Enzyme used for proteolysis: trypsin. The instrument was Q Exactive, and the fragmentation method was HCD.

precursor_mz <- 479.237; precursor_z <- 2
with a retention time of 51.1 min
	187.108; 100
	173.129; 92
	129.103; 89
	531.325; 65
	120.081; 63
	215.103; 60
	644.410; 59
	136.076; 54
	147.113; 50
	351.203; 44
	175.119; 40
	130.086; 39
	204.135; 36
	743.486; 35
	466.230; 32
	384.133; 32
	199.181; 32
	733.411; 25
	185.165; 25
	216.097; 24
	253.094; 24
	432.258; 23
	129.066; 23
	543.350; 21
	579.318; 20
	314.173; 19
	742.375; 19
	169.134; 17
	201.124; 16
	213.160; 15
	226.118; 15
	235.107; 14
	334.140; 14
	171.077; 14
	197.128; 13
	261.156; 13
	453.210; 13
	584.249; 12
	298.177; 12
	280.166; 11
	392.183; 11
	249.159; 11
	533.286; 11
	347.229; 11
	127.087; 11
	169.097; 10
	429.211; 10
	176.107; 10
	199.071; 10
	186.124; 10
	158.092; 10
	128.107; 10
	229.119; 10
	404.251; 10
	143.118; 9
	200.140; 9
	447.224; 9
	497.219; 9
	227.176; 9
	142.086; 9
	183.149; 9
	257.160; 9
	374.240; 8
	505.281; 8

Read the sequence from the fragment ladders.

The 2+ precursor at m/z 479.237 corresponds to a neutral mass of 956.459 Da.

The y-ion series, read from the C-terminus, with a start of 19.018 (water plus a proton):
y1 147.113: +128.095 = K
y2 204.135: +57.022 = G
y3 351.203: +147.068 = F
y4 466.230: +115.027 = D
y5 579.318: +113.088 = L/I
y6 742.375: +163.057 = Y
From: last y ion; to: whole peptide (MH+); difference: 215.09 = a gap that fits N + T, or Q + S (order open)

Together the steps give [215.09 Da]YLDFGK, with each open stretch written as its mass. L is written for L/I.

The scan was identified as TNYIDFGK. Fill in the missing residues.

TN weighs 215.091, for the gap of 215.09.
The whole peptide comes to 956.460 Da, against 956.459 measured.

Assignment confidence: 99%
Fragment matches:
y1 147.113
y2 204.135
y3 351.203
y4 466.230
y5 579.318
y6 742.375
b2 216.097
y1-H2O 129.103
y1-NH3 130.086
y2-H2O 186.124
y2-NH3 187.108
b2-NH3 199.071
YID internal 392.183
imm. F 120.081
imm. Y 136.076